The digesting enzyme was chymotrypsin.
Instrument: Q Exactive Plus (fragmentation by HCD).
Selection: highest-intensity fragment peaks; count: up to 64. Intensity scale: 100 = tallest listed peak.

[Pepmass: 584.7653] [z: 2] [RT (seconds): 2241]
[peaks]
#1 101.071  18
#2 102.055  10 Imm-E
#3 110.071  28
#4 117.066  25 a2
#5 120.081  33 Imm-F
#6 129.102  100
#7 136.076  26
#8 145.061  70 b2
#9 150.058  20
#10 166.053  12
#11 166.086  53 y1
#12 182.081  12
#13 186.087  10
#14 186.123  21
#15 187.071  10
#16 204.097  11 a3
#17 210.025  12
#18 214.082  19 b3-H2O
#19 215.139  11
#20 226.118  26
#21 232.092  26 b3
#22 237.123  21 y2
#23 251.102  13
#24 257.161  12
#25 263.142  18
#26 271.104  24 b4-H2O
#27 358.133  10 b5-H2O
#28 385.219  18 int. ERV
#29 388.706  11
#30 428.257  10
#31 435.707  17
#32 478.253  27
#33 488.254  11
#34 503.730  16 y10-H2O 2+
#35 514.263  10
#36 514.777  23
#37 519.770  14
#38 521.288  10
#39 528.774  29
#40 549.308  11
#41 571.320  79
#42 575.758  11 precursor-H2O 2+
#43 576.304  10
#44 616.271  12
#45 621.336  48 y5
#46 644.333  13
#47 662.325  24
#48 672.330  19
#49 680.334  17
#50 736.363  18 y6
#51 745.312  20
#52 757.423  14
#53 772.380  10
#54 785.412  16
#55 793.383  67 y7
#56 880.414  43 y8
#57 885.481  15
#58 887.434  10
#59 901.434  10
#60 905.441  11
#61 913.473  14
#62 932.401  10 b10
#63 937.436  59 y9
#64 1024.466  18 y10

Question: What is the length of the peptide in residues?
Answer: Residues: 12.

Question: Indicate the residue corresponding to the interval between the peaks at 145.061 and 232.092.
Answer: Measured gap 87.031 versus residue mass 87.032: a match to serine (S).

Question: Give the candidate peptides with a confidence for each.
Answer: SGSGSGDERVAF (confidence 99%)

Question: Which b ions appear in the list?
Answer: b2, b3 and b10.

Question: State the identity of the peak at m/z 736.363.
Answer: The signal at m/z 736.363 is annotated y6: the last 6 residues (DERVAF), charge 1+.

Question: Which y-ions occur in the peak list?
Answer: y1, y2, y5, y6, y7, y8, y9 and y10.